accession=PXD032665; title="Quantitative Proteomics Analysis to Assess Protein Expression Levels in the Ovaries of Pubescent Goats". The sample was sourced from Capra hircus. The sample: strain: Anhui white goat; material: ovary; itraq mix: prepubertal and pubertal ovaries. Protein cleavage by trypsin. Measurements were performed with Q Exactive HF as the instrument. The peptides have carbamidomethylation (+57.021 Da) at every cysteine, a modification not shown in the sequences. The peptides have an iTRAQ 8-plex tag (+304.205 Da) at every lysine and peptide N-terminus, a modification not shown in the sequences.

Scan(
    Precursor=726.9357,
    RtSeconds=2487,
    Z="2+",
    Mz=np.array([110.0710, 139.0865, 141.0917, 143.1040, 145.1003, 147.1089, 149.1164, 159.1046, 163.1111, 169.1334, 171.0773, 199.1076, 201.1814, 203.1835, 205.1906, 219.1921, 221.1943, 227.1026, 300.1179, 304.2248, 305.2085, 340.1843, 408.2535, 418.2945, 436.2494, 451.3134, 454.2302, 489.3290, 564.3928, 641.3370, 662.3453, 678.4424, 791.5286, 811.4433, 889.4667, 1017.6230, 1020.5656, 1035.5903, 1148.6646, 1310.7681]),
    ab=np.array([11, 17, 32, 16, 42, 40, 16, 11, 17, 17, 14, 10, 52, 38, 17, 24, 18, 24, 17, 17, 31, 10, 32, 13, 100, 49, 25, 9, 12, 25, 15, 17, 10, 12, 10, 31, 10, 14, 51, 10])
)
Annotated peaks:
whole tag	305.2085
int(PEI)	340.1843
a1	408.2535
b1	436.2494
y1	451.3134
int(PEIN)	454.2302
y2	564.3928
b3	662.3453
y3	678.4424
y4	791.5286
b5	889.4667
y6	1017.6230
Ranking:
  MPEINIK | almost certain, 99%
Chemical formula: C51[13C]14H113N15[15N]2O17S; Error: -4.3 ppm; Explained intensity: 37%; Observed mass: 1451.857 Da; Order not shown by the fragments: P2-E3